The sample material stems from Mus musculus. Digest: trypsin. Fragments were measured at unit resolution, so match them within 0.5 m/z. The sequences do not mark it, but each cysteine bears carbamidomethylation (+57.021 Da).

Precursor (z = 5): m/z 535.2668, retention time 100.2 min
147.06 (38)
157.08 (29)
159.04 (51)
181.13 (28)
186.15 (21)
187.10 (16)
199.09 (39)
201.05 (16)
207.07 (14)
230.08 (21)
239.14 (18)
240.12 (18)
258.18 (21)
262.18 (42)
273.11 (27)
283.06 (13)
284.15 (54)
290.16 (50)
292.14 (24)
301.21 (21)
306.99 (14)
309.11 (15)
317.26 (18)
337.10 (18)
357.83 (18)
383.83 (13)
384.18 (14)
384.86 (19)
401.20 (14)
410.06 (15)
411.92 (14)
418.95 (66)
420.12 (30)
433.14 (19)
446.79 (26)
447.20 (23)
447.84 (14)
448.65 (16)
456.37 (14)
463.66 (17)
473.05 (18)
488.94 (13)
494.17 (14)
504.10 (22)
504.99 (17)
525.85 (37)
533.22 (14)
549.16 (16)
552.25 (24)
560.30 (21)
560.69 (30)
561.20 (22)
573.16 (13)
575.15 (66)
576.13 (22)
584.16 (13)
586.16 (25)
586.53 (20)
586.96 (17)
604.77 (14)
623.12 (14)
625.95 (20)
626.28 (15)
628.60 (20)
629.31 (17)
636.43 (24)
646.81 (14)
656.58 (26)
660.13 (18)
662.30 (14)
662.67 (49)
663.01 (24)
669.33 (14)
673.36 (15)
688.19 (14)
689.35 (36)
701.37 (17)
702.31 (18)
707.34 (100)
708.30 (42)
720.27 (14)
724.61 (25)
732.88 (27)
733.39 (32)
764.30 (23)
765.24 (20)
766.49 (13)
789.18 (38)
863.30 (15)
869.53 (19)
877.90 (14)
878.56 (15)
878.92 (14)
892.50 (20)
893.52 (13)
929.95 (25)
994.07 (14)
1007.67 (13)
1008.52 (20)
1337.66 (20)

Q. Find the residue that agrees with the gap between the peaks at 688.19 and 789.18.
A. They sit 100.99 apart, and that matches threonine (T) (residue mass 101.05).

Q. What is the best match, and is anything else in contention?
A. GVCEEITGAYQKTDIDGKFLYHK
Chance of being right: 0.99
Alternative assignments: -

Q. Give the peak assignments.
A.
| m/z | ion |
|---|---|
| 147.06 | y1 |
| 157.08 | b2 |
| 159.04 | b3(2+) |
| 284.15 | y2 |
| 447.20 | y3 |
| 560.30 | y4 |
| 575.15 | b5 |
| 576.13 | b5+i |
| 604.77 | b11(2+) |
| 662.67 | y17(3+) |
| 688.19 | b6 |
| 689.35 | y5-H2O |
| 707.34 | y5 |
| 708.30 | y5+i |
| 733.39 | y12(2+) |
| 789.18 | b7 |
| 878.56 | y14(2+) |
| 892.50 | y7 |
| 893.52 | y7+i |

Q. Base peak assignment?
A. The peak at m/z 707.34 belongs to y5, i.e. the last 5 residues (FLYHK), charge 1+.

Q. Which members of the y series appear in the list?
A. y1, y2, y3, y4, y5, y7, y12, y14 and y17.